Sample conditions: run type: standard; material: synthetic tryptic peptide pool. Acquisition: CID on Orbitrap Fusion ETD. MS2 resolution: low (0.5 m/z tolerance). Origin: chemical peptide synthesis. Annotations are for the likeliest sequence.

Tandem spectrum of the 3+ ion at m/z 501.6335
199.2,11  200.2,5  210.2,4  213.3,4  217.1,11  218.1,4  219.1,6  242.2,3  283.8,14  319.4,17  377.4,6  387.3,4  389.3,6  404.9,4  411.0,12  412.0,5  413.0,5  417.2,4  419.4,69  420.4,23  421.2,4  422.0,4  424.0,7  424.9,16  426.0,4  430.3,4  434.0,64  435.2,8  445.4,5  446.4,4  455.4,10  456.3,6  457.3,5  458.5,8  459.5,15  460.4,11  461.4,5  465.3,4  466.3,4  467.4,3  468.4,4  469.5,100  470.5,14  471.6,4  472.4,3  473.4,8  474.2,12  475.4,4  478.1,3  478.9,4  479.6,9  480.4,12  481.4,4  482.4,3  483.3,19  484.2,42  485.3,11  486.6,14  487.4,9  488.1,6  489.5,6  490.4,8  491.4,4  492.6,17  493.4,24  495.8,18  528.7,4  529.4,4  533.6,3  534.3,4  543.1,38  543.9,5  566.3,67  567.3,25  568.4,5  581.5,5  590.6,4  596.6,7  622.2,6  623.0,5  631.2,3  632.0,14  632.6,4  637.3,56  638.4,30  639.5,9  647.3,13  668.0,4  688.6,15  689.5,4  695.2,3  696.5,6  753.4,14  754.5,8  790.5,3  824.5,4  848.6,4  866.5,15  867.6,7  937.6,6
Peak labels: 469.5 is b9^2, 566.3 is y4, 434.0 is b8^2, 637.3 is y5, 543.1 is b10^2, 638.4 is y5 iso1, 567.3 is y4 iso1, 495.8 is precursor-18^3, 319.4 is y5^2, 424.9 is b8-18^2, 866.5 is b8, 283.8 is y4^2, 753.4 is b7, 754.5 is b7 iso1, 867.6 is b8 iso1, 696.5 is b6, 937.6 is b9, 581.5 is b5, 465.3 is b4-17
Leading candidate: RLVIVDGIAFPFR
Confidence: 99%
Next best: none in contention
Mods: none
Intensity explained: 43%
Bonds covered: 6 of 12
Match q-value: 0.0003
Neutral mass: 1501.879 Da
Residues whose order the peaks leave open: R1-V5, P11-R13